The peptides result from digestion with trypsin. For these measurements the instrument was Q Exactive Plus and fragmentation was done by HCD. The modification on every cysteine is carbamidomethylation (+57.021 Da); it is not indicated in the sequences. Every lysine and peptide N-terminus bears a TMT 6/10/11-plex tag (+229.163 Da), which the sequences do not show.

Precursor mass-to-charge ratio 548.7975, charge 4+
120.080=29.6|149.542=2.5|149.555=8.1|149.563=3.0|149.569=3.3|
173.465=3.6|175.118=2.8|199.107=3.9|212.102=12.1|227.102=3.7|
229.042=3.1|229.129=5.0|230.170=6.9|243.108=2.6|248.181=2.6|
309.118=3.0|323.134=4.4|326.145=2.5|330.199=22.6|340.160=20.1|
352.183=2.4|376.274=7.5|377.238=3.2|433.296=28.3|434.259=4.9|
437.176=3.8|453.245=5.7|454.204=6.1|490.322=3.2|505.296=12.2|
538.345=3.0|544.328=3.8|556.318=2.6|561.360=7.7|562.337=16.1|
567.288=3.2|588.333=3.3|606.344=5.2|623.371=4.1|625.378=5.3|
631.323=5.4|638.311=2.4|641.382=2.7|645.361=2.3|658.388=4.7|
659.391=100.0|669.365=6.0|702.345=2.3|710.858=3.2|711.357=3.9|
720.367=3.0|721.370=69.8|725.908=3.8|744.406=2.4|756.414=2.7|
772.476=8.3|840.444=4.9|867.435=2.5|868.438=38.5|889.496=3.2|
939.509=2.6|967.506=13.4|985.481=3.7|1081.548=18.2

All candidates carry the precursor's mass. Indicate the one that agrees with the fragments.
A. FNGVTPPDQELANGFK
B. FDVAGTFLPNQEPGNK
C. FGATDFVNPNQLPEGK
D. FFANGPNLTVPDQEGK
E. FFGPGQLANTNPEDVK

Best fit: C
Matched b and y ions: 2 for A, 4 for B, 15 for C, 4 for D and 2 for E.

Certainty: 99%
Peak assignments:
mz,ion
376.274,y(1)
433.296,y(2)
562.337,y(3)
659.391,y(4)
330.199,y(4)^2
772.476,y(5)
556.318,y(8)^2
377.238,b(1)
434.259,b(2)
505.296,b(3)
606.344,b(4)
721.370,b(5)
868.438,b(6)
967.506,b(7)
1081.548,b(8)
544.328,y(3)-H2O
641.382,y(4)-H2O
588.333,b(4)-H2O
840.444,a(6)
939.509,a(7)
199.107,internal PE-CO
212.102,internal NP
227.102,internal PE
243.108,internal NQ
326.145,internal NPN
340.160,internal PNQ
453.245,internal PNQL
454.204,internal NPNQ
120.080,F immonium
230.170,cleaved tag